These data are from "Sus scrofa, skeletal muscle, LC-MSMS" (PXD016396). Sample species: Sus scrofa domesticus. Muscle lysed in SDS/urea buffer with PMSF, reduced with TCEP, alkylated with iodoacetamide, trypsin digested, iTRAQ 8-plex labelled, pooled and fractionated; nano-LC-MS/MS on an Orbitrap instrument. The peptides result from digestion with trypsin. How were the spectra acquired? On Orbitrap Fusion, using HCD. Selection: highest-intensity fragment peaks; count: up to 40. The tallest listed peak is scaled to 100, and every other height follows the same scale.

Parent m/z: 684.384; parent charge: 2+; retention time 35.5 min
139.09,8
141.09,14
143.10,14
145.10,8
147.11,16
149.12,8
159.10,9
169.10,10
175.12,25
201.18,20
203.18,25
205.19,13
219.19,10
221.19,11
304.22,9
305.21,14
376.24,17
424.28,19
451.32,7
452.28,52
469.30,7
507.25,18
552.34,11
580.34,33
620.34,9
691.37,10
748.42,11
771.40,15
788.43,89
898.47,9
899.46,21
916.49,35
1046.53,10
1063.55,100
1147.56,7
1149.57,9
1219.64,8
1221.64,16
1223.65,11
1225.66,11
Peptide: [+304.2054]-FQPAIGSTSR [0.99]
Formula: C53[13C]7H98N17[15N]O18
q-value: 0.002
Observed mass: 1366.753 Da
Order taken from the database: G6-S9
Labelled peaks: int PA (169.10); y(1) (175.12); a(1) (424.28); y(5) (507.25); a(2) (552.34); b(2) (580.34); y(6) (620.34); y(7) (691.37); y(8)-NH3 (771.40); y(8) (788.43); y(9)-H2O (898.47); y(9)-NH3 (899.46); y(9) (916.49)